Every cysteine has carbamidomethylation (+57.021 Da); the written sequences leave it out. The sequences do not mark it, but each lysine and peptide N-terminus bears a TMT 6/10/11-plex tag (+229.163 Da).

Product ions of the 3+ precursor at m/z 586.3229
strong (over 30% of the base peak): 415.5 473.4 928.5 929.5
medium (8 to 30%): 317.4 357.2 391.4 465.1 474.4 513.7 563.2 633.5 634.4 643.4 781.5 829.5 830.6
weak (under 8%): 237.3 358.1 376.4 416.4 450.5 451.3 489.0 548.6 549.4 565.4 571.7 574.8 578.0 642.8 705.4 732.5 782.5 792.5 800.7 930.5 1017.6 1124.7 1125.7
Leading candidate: YIM[Oxidation]AGFPVCPK
ID confidence: 0.99
Modifications: oxidation on M3 | Monoisotopic mass: 1755.9458 Da | Share of listed intensity explained: 67% | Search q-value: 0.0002 | Protein: 2',5'-phosphodiesterase 12 (PDE12, Q6L8Q7) | Protein's organism: Homo sapiens | Order not fixed by the main ion series: Y1-G5
Ion assignments: 376.4 y1 +K, 473.4 y2 +P, 237.3 y2²⁺, 633.5 y3 +C, 317.4 y3²⁺, 732.5 y4 +V, 829.5 y5 +P, 415.5 y5²⁺, 489.0 y6²⁺ +F, 781.5 b5, 391.4 b5²⁺, 928.5 b6 +F, 465.1 b6²⁺, 513.7 b7²⁺ +P, 1124.7 b8 +V, 563.2 b8²⁺, 642.8 b9²⁺ +C, 474.4 y2 isotope

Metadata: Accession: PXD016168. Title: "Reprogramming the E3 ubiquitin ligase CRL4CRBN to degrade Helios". Species sampled: Homo sapiens. Experimental condition: run type: fraction series; strain: Jurkat; material: cells; health: T-cell acute lymphoblastic leukemia cell line; time: 4 hours; tmt channels: vehicle (DMSO) x3, ALV1 1 µM, ALV2 1 µM; fraction: 16. Proteolysis was carried out with trypsin. Instrument used: Orbitrap Fusion Lumos. Fragmentation used: CID. The fragment scans are low resolution (about ±0.5 m/z).